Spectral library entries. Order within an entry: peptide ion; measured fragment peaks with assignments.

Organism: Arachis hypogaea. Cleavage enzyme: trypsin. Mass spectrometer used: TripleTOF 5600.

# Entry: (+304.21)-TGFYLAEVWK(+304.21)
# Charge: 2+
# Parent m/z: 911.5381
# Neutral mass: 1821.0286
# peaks
110.067 = 271
136.067 = 245
141.089 = 310
143.099 = 414
145.098 = 374
159.087 = 332
160.087 = 331
163.101 = 332
175.114 = 290
201.180 = 999
219.188 = 727
221.191 = 499
255.084 = 541
259.085 = 290
288.202 = 309
305.209 = 436
323.220 = 456
345.223 = 186
369.198 = 207
388.247 = 249
404.272 = 294
406.252 = 400
420.247 = 217
451.308 = 646
451.327 = 332 "y1"
452.323 = 172
560.287 = 185
582.362 = 316 "a3"
604.336 = 201
610.356 = 377 "b3"
630.349 = 170
637.405 = 537 "y2"
718.400 = 189
736.473 = 299 "y3"
745.429 = 342 "a4"
750.508 = 191
773.410 = 316 "b4"
773.453 = 206
782.401 = 193
797.397 = 174
808.452 = 207
865.542 = 185
886.502 = 500 "b5"
894.463 = 253
902.538 = 412 "parent-H2O++"
906.489 = 227
908.464 = 227
909.521 = 184
919.500 = 174
925.532 = 206
954.487 = 174
957.542 = 268 "b6"
958.524 = 184
1001.597 = 176
1014.521 = 372
1078.584 = 190
1086.562 = 239 "b7"
1086.623 = 642
1113.548 = 185
1137.582 = 186
1145.611 = 199
1185.659 = 412 "b8"
1417.815 = 241
1804.995 = 294
Est. probability: 99%